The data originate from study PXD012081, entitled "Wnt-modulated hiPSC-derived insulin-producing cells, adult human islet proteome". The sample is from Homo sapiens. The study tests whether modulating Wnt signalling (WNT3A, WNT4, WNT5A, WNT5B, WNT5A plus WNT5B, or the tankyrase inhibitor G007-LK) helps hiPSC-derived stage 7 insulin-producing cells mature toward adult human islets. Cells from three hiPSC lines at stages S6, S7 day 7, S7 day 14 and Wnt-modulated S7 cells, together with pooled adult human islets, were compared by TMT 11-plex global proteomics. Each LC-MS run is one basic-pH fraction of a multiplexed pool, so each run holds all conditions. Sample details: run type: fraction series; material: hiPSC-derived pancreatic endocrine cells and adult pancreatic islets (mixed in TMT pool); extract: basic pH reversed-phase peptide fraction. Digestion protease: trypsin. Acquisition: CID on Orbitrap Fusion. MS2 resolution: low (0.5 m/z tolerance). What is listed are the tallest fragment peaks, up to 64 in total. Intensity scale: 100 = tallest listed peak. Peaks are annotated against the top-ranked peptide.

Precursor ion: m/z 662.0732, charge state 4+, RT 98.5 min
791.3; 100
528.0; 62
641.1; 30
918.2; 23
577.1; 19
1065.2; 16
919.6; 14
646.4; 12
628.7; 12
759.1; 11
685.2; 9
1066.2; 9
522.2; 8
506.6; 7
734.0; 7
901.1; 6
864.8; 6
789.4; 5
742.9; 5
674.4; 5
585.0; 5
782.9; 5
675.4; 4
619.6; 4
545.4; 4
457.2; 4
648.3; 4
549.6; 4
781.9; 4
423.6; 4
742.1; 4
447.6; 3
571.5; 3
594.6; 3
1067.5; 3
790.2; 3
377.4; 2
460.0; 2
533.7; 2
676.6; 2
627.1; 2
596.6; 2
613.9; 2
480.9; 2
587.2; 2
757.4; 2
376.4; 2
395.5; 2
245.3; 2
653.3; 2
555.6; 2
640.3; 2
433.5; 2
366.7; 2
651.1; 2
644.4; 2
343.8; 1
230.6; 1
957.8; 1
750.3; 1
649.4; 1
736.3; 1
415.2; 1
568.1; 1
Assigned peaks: 628.7 y9 2+ | 685.2 y10 2+ +L | 791.3 y12 2+ +PD | 528.0 y12 3+ | 377.4 b1 +(tmt)-F | 545.4 b3 +PA | 674.4 b4 +E | 789.4 b5 +D | 918.2 b6 +E | 1065.2 b7 +F | 901.1 b14 2+ | 646.4 a4 | 577.1 y3-NH3 or y13 3+ | 1066.2 b7 isotope
Proposed peptide: (tmt)-FPAEDEFPDLSAHN(deam)NHM(ox)AK(tmt)
Estimated probability: 0.60
Other possibilities: (tmt)-FPAEDEFPDLSAHNN(deam)HM(ox)AK(tmt) [0.35]
These differ only in where the modification sits.
Observed mass: 2644.264 Da